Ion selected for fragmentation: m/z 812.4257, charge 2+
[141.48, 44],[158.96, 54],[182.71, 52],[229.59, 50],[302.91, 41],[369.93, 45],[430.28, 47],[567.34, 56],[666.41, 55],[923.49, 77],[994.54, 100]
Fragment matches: y4 at 430.28 | y5 at 567.34 | y6 at 666.41 | y9 at 994.54
Peptide call: VATTEQAQEVHAAIR, probability 90%
Mods: none
Calculated monoisotopic mass: 1622.8376 Da
Intensity explained: 42%
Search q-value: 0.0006
Source protein: Triosephosphate isomerase (BJF96_g1677, A0A2J8EY50)
Location: 174-188
Protein's organism: Verticillium dahliae
Neutral mass: 1622.837 Da

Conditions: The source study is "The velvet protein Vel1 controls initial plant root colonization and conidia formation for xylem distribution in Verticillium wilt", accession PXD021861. Sample from Verticillium dahliae JR2. The sample: strain: JR2; material: mycelium; medium: potato dextrose medium; time: 72 h growth; extract: GFP-Trap affinity pull-down. Digestion: trypsin. MS used: Q Exactive HF. Fragment peaks have been charge-reduced to 1+ wherever their charge could be determined.